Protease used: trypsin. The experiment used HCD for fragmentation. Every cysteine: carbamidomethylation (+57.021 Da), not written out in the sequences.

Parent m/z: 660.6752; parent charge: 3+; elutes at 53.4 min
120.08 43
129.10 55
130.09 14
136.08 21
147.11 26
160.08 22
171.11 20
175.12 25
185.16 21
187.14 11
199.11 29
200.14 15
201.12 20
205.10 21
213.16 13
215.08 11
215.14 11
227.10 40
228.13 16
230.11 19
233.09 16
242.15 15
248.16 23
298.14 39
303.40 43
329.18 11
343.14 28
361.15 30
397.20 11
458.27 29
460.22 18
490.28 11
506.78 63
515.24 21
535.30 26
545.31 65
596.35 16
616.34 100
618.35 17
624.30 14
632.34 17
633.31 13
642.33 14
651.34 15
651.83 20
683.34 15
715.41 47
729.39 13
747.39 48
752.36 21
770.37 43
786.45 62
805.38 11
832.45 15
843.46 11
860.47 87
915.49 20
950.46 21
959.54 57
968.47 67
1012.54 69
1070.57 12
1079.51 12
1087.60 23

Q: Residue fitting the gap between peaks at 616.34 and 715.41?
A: Measured gap 99.07 versus residue mass 99.07: a match to valine (V).

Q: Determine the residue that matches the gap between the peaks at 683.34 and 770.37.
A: A gap of 87.03 fits serine (S), residue mass 87.03.

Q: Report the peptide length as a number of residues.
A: 20 amino acid residues.

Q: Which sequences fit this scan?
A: {"KEGEAPASPTPEAVASPVSR": "almost certain"}

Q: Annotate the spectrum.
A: 171.11 -> int(AV); 175.12 -> y1; 199.11 -> int(PT); 227.10 -> int(PE); 242.15 -> int(AVA); 298.14 -> b3-NH3; 329.18 -> int(AVAS); 458.27 -> y4; 506.78 -> y10^2; 515.24 -> b5; 545.31 -> y5; 616.34 -> y6; 624.30 -> b13-H2O^2; 683.34 -> b7; 715.41 -> y7; 752.36 -> b8-H2O; 770.37 -> b8; 786.45 -> y8; 915.49 -> y9; 950.46 -> b10-H2O; 968.47 -> b10; 1012.54 -> y10

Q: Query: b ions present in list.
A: b5, b7, b8 and b10.

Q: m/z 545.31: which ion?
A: m/z 545.31: y5, the last 5 residues (SPVSR), charge 1+.

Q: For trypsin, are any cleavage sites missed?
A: 1 (after K1).